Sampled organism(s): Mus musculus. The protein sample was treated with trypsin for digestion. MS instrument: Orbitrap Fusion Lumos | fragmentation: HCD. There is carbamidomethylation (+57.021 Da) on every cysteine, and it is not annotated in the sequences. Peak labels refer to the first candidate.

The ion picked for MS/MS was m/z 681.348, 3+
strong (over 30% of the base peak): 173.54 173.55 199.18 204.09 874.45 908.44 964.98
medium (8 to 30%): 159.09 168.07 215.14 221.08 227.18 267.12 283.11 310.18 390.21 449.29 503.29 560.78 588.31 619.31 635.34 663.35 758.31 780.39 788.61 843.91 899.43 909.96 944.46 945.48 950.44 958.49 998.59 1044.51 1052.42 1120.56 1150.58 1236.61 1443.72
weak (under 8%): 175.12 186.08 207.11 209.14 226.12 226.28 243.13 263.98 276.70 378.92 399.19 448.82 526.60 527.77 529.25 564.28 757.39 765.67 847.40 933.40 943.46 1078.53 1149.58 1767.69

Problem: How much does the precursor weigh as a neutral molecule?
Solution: Neutral mass = 3 × (m/z − 1.00728) = 2041.022 Da.

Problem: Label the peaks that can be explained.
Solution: y2 +YK (310.18); y5 +PVE (635.34); y8 +GEE (950.44); y9 +K (1078.53); y10 +A (1149.58); y11 +S (1236.61); y15^2 (843.91); y16^2 +E (908.44); y17^2 +L (964.98); b2 +IL (227.18); y16-H2O^2 (899.43); a2 (199.18)

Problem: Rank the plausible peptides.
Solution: ILESSLYSAKGEEPVEYK
Conf.: 0.99
Alternative assignments: none in contention

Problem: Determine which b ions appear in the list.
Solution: b2.

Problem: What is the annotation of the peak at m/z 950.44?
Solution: The identity of the m/z 950.44 peak is y8: the last 8 residues (GEEPVEYK), charge 1+.

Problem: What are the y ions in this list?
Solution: y2, y5, y8, y9, y10, y11, y15, y16 and y17.